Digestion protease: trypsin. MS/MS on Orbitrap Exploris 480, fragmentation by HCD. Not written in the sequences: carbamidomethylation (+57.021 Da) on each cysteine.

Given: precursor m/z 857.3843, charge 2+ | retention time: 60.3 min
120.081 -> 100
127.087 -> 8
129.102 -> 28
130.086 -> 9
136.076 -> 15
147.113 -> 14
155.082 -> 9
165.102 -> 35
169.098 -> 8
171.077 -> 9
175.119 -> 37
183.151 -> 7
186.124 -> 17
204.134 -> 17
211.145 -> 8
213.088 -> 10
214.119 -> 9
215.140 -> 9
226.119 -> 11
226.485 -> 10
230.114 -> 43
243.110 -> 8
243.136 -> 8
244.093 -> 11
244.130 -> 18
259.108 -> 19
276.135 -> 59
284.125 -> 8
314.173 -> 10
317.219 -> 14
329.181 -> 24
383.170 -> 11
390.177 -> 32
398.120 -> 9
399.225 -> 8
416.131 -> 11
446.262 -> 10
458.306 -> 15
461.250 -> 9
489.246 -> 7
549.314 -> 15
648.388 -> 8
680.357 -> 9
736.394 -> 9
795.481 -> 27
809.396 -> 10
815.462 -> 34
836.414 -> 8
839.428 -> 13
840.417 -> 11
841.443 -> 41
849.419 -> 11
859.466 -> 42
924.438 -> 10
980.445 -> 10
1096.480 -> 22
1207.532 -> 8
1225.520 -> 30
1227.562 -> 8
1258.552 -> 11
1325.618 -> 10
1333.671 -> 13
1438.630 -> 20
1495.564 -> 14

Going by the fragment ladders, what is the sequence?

A precursor at m/z 857.3843 with charge 2+ means a neutral mass of 1712.754 Da.

y series read C-terminus first; origin at water plus a proton (19.018):
y1 147.113: +128.095 = K
y2 204.134: +57.021 = G
y3 317.219: +113.085 = L/I
y4 446.262: +129.043 = E
y6 680.357: +234.095 = tentatively A + Y, or F + S, or H + P, order unknown
y7 809.396: +129.039 = E
y8 924.438: +115.042 = D
y10 1096.480: +172.042 = tentatively D + G, order unknown
y11 1225.520: +129.040 = E
y13 1438.630: +213.110 = tentatively G + R, or N + V, order unknown
From the last y ion up to MH+: 275.13 = tentatively F + Q, or K + M(+15.99), order unknown

In the b series, reading runs from the N-terminus and begins at a proton (1.007):
b2 276.135: +275.128 = tentatively F + Q, or K + M(+15.99), order unknown
b3 390.177: +114.042 = N
b4 489.246: +99.069 = V

Partial sequence: [275.128]NVE[172.042]DE[234.095]ELGK. Each L may be isoleucine.

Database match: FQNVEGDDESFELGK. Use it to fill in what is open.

The gap of 275.128 is FQ, calculated 275.127.
The gap of 172.042 is GD, calculated 172.048.
The gap of 234.095 is SF, calculated 234.100.
Peptide mass: 1712.753 Da (calculated).

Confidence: 99%
What each peak is: 147.113 y(1)+ +K; 204.134 y(2)+ +G; 317.219 y(3)+ +L; 446.262 y(4)+ +E; 680.357 y(6)+ +SF; 809.396 y(7)+ +E; 924.438 y(8)+ +D; 1096.480 y(10)+ +GD; 1225.520 y(11)+ +E; 1438.630 y(13)+ +NV; 276.135 b(2)+ +FQ; 390.177 b(3)+ +N; 489.246 b(4)+ +V; 129.102 y(1)-H2O+; 130.086 y(1)-NH3+; 186.124 y(2)-H2O+; 259.108 b(2)-NH3+; 461.250 a(4)+; 120.081 immonium F